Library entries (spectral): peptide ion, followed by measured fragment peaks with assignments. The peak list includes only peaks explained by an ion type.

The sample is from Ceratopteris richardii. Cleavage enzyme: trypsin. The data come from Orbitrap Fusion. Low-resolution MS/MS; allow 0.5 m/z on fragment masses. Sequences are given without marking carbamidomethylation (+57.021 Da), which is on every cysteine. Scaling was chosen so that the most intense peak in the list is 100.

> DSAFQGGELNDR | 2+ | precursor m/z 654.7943
421.1 24 b4
517.3 21 y4
518.4 30 y9²⁺
549.3 32 b5
645.9 100 precursor-H2O²⁺
703.3 14 y6
760.3 87 y7
761.1 33 y7 isotope
888.3 54 y8
889.3 21 y8 isotope
P(correct): 0.99

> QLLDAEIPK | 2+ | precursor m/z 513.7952
244.1 7 y2
442.3 18 a4
468.3 3 y4-H2O
486.3 8 y4
504.6 100 precursor-H2O²⁺
541.4 7 b5
542.4 2 b5 isotope
557.3 6 y5
653.3 7 b6-NH3
670.4 5 b6
672.4 8 y6
766.4 8 b7-NH3
785.4 7 y7
P(correct): 0.99